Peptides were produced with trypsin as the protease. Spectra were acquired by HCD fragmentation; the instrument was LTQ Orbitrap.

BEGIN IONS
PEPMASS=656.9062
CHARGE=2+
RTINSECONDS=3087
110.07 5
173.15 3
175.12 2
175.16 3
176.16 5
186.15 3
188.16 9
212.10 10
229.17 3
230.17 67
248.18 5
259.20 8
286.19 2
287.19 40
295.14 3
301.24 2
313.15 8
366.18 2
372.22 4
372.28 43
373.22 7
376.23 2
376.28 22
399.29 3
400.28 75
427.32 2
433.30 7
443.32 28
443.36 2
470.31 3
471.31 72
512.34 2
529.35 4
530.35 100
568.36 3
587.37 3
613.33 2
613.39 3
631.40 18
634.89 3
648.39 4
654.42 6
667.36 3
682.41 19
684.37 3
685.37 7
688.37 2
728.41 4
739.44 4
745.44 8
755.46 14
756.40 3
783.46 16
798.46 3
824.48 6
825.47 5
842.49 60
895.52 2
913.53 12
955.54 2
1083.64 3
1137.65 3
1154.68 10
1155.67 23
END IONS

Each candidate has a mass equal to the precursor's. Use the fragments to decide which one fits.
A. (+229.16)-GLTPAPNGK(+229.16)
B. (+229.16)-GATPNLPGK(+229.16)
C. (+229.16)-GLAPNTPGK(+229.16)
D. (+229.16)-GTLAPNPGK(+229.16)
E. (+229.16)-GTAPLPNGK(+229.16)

Answer: C, (+229.16)-GLAPNTPGK(+229.16). Ion types: b and y; matched: 5 for A, 5 for B, 14 for C, 5 for D and 3 for E.

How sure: secure, 99%
Annotated peaks: 212.10 = internal PN; 230.17 = cleaved tag; 259.20 = a1; 287.19 = b1; 295.14 = internal PNT-18; 313.15 = internal PNT; 372.28 = a2; 373.22 = y5^2; 376.28 = y1; 400.28 = b2; 433.30 = y2; 443.32 = a3; 471.31 = b3; 512.34 = y3-18; 530.35 = y3; 568.36 = b4; 613.39 = y4-18; 631.40 = y4; 648.39 = precursor-17^2; 654.42 = a5; 682.41 = b5; 728.41 = y5-17; 745.44 = y5; 755.46 = a6; 783.46 = b6; 824.48 = y6-18; 825.47 = y6-17; 842.49 = y6; 895.52 = y7-18; 913.53 = y7